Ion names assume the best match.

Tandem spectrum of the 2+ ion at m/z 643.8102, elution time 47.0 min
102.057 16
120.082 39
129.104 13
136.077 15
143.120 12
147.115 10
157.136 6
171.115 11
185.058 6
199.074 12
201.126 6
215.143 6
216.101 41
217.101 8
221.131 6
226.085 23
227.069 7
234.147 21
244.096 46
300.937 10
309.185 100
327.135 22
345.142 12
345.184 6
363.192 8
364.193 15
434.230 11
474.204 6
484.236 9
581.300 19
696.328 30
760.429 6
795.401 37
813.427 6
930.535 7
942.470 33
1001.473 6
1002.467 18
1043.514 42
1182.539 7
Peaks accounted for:
  102.057 imm E
  120.082 imm F
  129.104 y_1-H2O
  147.115 y_1
  216.101 a_2
  226.085 b_2-H2O
  227.069 b_2-NH3
  234.147 y_2
  244.096 b_2
  327.135 b_3-H2O
  345.142 b_3
  345.184 y_3-H2O
  363.192 y_3
  434.230 y_4
  474.204 b_4-H2O
  581.300 y_5
  696.328 y_6
  795.401 y_7
  942.470 y_8
  1043.514 y_9
Hits:
  NETFVDFAESK (0.99)
Modifications: none
Formula: C57H83N13O21
Calculated monoisotopic mass: 1285.5826 Da
Mass error: +18.0 ppm
Matched intensity: 62%
From protein: Ribonucleoside-diphosphate reductase (nrdE, A0AAW9JVT6)
Taxon: Carnobacterium maltaromaticum
Precursor neutral mass: 1285.606 Da

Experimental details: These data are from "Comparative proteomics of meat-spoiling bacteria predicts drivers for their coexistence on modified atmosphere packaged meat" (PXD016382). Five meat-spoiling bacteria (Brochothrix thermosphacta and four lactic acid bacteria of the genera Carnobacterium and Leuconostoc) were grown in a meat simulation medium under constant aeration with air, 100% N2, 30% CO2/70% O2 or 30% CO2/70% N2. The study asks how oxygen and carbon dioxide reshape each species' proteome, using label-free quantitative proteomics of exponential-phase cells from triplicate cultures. Protein cleavage by trypsin. The instrument in this experiment was Q Exactive HF-X; ions were fragmented by HCD.